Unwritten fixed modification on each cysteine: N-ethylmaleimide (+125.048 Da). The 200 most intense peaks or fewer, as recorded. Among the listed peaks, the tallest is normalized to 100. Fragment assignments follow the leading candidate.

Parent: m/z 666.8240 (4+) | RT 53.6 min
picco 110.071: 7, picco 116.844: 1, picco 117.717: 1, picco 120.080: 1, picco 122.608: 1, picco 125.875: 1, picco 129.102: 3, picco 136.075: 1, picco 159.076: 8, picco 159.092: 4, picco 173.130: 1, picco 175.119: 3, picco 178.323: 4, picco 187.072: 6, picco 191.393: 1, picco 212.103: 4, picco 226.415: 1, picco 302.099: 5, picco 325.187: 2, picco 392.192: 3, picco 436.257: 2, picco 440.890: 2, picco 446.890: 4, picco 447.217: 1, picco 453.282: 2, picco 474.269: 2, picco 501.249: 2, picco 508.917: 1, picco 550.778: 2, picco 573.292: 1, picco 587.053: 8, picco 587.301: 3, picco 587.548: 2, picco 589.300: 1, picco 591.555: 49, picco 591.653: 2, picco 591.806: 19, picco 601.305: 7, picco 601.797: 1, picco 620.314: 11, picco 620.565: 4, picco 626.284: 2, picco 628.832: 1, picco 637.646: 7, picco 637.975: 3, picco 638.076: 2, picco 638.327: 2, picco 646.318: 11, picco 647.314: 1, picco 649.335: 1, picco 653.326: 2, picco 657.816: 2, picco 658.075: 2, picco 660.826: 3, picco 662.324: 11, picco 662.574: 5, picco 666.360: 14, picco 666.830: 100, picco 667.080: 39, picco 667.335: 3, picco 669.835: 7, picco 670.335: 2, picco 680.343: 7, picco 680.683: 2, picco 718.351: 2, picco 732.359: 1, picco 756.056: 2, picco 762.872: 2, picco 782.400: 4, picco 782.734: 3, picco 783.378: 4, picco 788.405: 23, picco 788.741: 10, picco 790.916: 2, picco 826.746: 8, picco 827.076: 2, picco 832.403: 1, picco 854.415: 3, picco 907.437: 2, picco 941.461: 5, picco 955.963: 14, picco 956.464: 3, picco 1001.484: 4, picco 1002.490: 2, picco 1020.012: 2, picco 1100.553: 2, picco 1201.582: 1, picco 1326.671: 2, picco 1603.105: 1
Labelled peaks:
  175.119 y1
  474.269 y4
  589.300 y5
  646.318 y6
  783.378 y7
  392.192 y7++
  854.415 y8
  1001.484 y9
  501.249 y9++
  1100.553 y10
  550.778 y10++
  601.305 y11++
  669.835 y12++
  446.890 y12+++
  762.872 y13++
  508.917 y13+++
  907.437 y16++
  955.963 y17++
  637.646 y17+++
  1020.012 y18++
  680.343 y18+++
  756.056 y20+++
  788.405 y21+++
  591.555 y21++++
  826.746 y22+++
  620.314 y22++++
  638.076 y23++++
  187.072 b2
  302.099 b3
  626.284 b6
  732.359 b13++
  832.403 b15++
  941.461 b17++
  660.826 y12-H2O++
  159.076 a2
  662.324 precursor-H2O++++
  662.574 precursor-NH3++++
  666.830 precursor++++
  212.103 int PN
  325.187 int PNL
  453.282 int PNLK
  110.071 imm. H
  120.080 imm. F
  159.092 imm. W
  591.806 y21++++ isotope
  620.565 y22++++ isotope
  637.975 y17+++ isotope
  638.327 y23++++ isotope
  667.080 precursor++++ isotope
  667.335 precursor++++ 2nd isotope
  670.335 y12++ isotope
  680.683 y18+++ isotope
  788.741 y21+++ isotope
  827.076 y22+++ isotope
  956.464 y17++ isotope
  1002.490 y9 isotope
Match: DADPNLKPTTSWHTVFAHGDAVER
How sure: almost certain
Modified residues: none
Calculated monoisotopic mass: 2663.2728 Da
Intensity explained: 86%
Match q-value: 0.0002
Protein match: BY PROTMAP: gi|472586806|gb|EMS24325.1| single-strand binding protein [Rhodosporidium toruloides NP11] gi|647398218|emb|CDR41908.1| RHTO0S06e07712g1_1 [Rhodosporidium toruloides] (FGENESH: predicted gene_3.489, A0A0K3CC30)
Location: 65-88
Protein's organism: Rhodotorula toruloides

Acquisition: Species listed for the study: Yarrowia lipolytica and Rhodotorula toruloides. Conditions of this sample: strain: IFO0880; material: cells; method: label-free data-dependent acquisition, Orbitrap Fusion Lumos. Enzyme used for proteolysis: trypsin. Fragmentation by HCD.